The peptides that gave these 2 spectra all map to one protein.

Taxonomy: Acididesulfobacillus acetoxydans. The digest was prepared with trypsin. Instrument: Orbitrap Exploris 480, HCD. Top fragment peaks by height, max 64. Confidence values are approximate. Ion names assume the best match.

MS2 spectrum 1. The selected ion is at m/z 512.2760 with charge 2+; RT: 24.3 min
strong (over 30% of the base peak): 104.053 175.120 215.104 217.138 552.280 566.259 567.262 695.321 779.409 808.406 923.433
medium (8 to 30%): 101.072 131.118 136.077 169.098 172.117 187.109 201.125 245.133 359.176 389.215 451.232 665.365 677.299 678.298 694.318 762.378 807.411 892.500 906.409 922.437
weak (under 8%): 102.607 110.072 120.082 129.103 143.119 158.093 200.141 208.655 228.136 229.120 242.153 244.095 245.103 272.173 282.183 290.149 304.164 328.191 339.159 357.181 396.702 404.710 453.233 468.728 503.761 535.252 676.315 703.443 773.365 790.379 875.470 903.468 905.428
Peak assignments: y1 +R at 175.120 | y2 +D at 290.149 | y3 +V at 389.215 | y4 +Y at 552.280 | y5 +L at 665.365 | y6 +N at 779.409 | y7 +L at 892.500 | b2 +ML at 245.133 | b3 +N at 359.176 | y1-NH3 at 158.093 | y4-NH3 at 535.252 | y6-NH3 at 762.378 | y7-NH3 at 875.470 | a2 at 217.138 | precursor-NH3(2+) at 503.761 | imm M at 104.053 | imm Y at 136.077
Ranked matches:
1) MLNLYVDR (highly likely)
Apparently also in the isolation window: VDLQDFER, charge 2, m/z 511.25; its peaks: b2 at 215.104 | y2 at 304.164 | b3 at 328.191 | y3 at 451.232 | y4 at 566.259 | y5 at 694.318

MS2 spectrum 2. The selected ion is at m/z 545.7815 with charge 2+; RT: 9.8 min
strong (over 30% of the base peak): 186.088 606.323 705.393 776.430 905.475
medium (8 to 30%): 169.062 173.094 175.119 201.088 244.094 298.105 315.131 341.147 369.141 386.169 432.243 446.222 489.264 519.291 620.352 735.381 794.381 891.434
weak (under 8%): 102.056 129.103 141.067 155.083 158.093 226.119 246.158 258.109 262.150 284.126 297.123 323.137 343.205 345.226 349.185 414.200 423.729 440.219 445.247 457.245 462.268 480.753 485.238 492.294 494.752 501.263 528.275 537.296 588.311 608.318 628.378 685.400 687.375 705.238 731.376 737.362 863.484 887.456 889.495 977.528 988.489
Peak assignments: y1 +R at 175.119 | y2 +S at 262.150 | y3 +S at 349.185 | y4 +L at 462.268 | y5 +G at 519.291 | y6 +S at 606.323 | y7 +V at 705.393 | y8 +A at 776.430 | y9 +E at 905.475 | b2 +AN at 186.088 | b3 +E at 315.131 | b4 +A at 386.169 | b5 +V at 485.238 | y4-NH3 at 445.247 | y6-H2O at 588.311 | y7-H2O at 687.375 | y9-H2O at 887.456 | b2-NH3 at 169.062 | b3-H2O at 297.123 | b3-NH3 at 298.105 | b4-NH3 at 369.141 | a2 at 158.093 | a5 at 457.245 | internal NE at 244.094 | internal NEAV at 414.200 | imm E at 102.056
Ranked matches:
1) ANEAVSGLSSR (almost certain)
Apparently also in the isolation window: AEGFGPEVKR, charge 2, m/z 545.29; its peaks: b2 at 201.088 | b3 at 258.109 | y5 at 628.378 | y6 at 685.400 | y8 at 889.495

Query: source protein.
PspA/IM30 family (DEACI_2451, A0A8S0WGD1).

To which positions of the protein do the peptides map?
MLNLYVDR (42-49), ANEAVSGLSSR (166-176).

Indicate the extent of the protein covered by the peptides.
Covered: 19 of 239 residues = 8%.